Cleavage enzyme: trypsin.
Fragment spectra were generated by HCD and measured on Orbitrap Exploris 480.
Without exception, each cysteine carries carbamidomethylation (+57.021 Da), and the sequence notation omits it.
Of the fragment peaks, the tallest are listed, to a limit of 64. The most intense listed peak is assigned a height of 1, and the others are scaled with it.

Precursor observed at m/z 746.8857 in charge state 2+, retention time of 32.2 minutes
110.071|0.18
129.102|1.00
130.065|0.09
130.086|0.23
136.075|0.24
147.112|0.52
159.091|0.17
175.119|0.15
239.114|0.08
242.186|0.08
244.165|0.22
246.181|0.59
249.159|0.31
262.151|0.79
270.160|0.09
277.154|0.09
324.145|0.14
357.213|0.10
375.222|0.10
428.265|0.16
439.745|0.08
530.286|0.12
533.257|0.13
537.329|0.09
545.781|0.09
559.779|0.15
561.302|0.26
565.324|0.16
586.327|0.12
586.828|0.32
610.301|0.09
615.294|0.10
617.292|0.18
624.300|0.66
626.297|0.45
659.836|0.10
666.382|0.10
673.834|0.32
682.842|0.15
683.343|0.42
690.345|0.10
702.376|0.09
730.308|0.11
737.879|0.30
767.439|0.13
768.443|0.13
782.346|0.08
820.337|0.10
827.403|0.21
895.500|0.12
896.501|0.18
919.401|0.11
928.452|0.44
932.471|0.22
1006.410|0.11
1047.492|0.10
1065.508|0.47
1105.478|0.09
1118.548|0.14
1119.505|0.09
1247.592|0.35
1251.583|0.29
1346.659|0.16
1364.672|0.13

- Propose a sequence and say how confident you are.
  - KLWHTHEWEVK: 99%

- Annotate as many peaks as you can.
  110.07  imm H
129.10  y(1)-H2O
130.09  y(1)-NH3
147.11  y(1)
159.09  imm W
239.11  int HT
242.19  b(2)
246.18  y(2)
324.15  int WH
357.21  y(3)-H2O
375.22  y(3)
428.27  b(3)
533.26  y(8)++
537.33  a(4)
559.78  b(8)++
561.30  y(4)
565.32  b(4)
615.29  b(9)-H2O++
617.29  y(9)-H2O++
624.30  b(9)++
626.30  y(9)++
673.83  b(10)++
682.84  y(10)++
690.35  y(5)
737.88  precursor-H2O++
827.40  y(6)
928.45  y(7)
932.47  b(7)
1047.49  y(8)-H2O
1065.51  y(8)
1118.55  b(8)
1247.59  b(9)
1251.58  y(9)
1346.66  b(10)
1364.67  y(10)

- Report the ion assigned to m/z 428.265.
  m/z 428.265 is due to b(3), that is, the first 3 residues (KLW), charge 1+.

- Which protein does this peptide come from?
  BnaCnng52000D protein (BnaCnng52000D, A0A078JJ04, Brassica napus), residues 110 to 120 (not unique: other genes encoding it, 4).